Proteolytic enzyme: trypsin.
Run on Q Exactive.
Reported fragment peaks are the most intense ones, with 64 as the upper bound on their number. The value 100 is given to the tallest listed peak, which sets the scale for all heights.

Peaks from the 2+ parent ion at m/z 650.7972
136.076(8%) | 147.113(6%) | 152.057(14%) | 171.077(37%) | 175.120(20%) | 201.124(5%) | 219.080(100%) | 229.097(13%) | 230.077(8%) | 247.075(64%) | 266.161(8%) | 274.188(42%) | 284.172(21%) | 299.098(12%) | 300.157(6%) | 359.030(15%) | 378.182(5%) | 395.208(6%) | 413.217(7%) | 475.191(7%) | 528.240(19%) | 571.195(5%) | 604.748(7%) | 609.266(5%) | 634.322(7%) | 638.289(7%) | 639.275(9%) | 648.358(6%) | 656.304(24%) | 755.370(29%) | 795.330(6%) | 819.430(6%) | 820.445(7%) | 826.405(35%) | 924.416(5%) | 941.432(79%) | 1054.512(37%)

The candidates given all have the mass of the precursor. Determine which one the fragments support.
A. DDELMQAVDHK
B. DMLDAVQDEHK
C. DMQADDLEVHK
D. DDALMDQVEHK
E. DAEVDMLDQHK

B, namely DMLDAVQDEHK.

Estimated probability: 0.99
Assignments:
- 147.113: y1
- 219.080: a2
- 247.075: b2
- 266.161: y2-18
- 284.172: y2
- 300.157: int. LDA
- 378.182: y6^2
- 395.208: y3-18
- 413.217: y3
- 475.191: b4
- 528.240: y4
- 638.289: y5-18
- 639.275: y5-17
- 656.304: y5
- 755.370: y6
- 826.405: y7
- 924.416: y8-17
- 941.432: y8
- 1054.512: y9